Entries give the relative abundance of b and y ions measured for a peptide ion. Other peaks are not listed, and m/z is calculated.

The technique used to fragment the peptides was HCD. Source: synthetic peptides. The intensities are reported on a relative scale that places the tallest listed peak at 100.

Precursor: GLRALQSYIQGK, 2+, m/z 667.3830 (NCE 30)
147.113,25% = y1
171.113,2% = b2
204.134,89% = y2
327.214,8% = b3
332.193,53% = y3
363.716,7% = b7++
398.251,4% = b4
501.790,6% = b9++
511.335,9% = b5
582.330,2% = y10++
594.330,2% = b11++
608.340,7% = y5
639.394,24% = b6
695.372,11% = y6
726.426,24% = b7
823.431,6% = y7
889.489,76% = b8
1002.573,100% = b9
1007.552,6% = y9
1130.632,68% = b10
1187.653,19% = b11

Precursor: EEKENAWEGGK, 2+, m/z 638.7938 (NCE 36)
147.113,22% = y1
204.134,27% = y2
259.092,4% = b2
261.156,100% = y3
381.182,2% = y7++
387.187,4% = b3
390.198,49% = y4
509.751,23% = y9++
516.230,7% = b4
537.230,3% = b9++
574.273,3% = y10++
576.278,38% = y5
647.315,26% = y6
701.310,3% = b6
761.358,36% = y7
887.389,1% = b7
890.400,40% = y8
1016.432,1% = b8
1018.495,12% = y9
1130.475,1% = b10
1147.538,1% = y10

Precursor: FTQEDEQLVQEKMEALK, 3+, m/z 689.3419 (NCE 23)
147.113,3% = y1
249.123,40% = b2
260.197,1% = y2
331.234,3% = y3
360.210,1% = y6++
377.182,5% = b3
424.731,1% = y7++
460.277,1% = y4
488.760,8% = y8++
506.225,6% = b4
538.294,7% = y9++
591.317,2% = y5
594.836,7% = y10++
621.251,2% = b5
658.866,7% = y11++
719.412,2% = y6
723.387,12% = y12++
750.294,1% = b6
780.901,37% = y13++
845.422,66% = y14++
848.455,2% = y7
878.353,1% = b7
909.451,100% = y15++
959.975,28% = y16++
976.513,6% = y8
991.437,2% = b8
1075.582,2% = y9
1090.505,1% = b9
1188.666,1% = y10

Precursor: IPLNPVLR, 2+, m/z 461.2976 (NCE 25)
175.119,1% = y1
211.144,11% = b2
242.666,1% = y4++
288.203,1% = y2
299.687,1% = y5++
324.228,2% = b3
356.229,1% = y6++
387.271,1% = y3
404.756,100% = y7++
438.271,4% = b4
484.324,15% = y4
598.367,17% = y5
634.392,1% = b6
711.451,16% = y6
747.476,1% = b7
808.504,13% = y7